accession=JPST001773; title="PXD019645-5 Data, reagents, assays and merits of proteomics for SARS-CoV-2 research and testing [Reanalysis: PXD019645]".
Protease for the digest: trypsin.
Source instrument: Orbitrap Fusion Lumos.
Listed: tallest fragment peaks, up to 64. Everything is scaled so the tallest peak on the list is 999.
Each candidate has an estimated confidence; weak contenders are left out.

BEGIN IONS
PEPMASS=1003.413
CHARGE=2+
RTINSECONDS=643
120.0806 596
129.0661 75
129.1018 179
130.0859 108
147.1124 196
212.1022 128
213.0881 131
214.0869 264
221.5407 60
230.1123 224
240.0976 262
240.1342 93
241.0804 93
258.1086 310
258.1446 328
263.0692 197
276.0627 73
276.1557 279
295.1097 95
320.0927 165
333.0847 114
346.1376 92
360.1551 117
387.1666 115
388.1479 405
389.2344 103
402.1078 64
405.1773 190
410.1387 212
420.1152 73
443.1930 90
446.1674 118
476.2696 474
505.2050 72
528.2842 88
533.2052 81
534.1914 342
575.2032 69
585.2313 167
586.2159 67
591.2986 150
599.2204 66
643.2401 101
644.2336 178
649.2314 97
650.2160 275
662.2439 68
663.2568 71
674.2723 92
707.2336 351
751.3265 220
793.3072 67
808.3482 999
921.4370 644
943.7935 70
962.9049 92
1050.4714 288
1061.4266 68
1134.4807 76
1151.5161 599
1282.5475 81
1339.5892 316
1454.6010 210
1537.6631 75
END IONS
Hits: {"QEFM(ox)DGMTELGC(cam)DSIEK": "very strong"}
Modified residues: oxidation on M4 and carbamidomethylation on C12 | Formula: C81H128N20O33S3 | Calculated mass: 2004.8115 Da | Neutral mass: 2004.811 Da
Marked peaks: imm. F 120.0806, y1-H2O 129.1018, y1-NH3 130.0859, y1 147.1124, a2 230.1123, b2-H2O 240.0976, b2-NH3 241.0804, b2 258.1086, y2-H2O 258.1446, internal M(ox)D 263.0692, internal C(cam)D 276.0627, y2 276.1557, internal FM(ox) 295.1097, internal M(ox)DG 320.0927, internal GC(cam)D 333.0847, b3-H2O 387.1666, b3-NH3 388.1479, y3 389.2344, b3 405.1773, internal FM(ox)D 410.1387, internal GC(cam)DS 420.1152, internal LGC(cam)D 446.1674, y4 476.2696, b4-H2O 534.1914, y5 591.2986, b5-H2O 649.2314, b5-NH3 650.2160, b6-NH3 707.2336, y6 751.3265, y7 808.3482, y8 921.4370, y9 1050.4714, y10-NH3 1134.4807, y10 1151.5161, y11 1282.5475, y12 1339.5892, y13 1454.6010